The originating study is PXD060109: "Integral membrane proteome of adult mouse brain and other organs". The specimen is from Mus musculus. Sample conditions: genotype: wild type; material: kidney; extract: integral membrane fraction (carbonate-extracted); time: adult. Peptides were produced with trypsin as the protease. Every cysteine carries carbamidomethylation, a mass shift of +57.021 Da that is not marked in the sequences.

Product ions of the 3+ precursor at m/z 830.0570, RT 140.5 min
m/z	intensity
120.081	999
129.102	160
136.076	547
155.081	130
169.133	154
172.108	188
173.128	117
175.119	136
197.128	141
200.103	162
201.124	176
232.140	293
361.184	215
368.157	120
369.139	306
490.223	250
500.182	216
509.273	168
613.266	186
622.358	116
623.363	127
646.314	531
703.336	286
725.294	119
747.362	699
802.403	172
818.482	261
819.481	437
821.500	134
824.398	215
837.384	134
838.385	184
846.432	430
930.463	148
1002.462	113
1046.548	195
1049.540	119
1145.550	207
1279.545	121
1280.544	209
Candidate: QAADMILLDDNFASIVTGVEEGR and an aluminium ion in place of three protons (+23.958 Da), position not fixed by the fragments
Confidence: weak
Observed mass: 2487.149 Da
Assignments: 120.081: immonium F | 172.108: a(2)+ | 173.128: int. SI-CO | 175.119: y(1)+ | 200.103: b(2)+ | 201.124: int. SI | 232.140: y(2)+ | 361.184: y(3)+ | 368.157: b(4)-H2O+ | 369.139: b(4)-NH3+ | 490.223: y(4)+ | 500.182: b(5)-NH3+ | 613.266: b(6)-NH3+ | 646.314: y(6)+ | 747.362: y(7)+ | 846.432: y(8)+ | 1046.548: y(10)+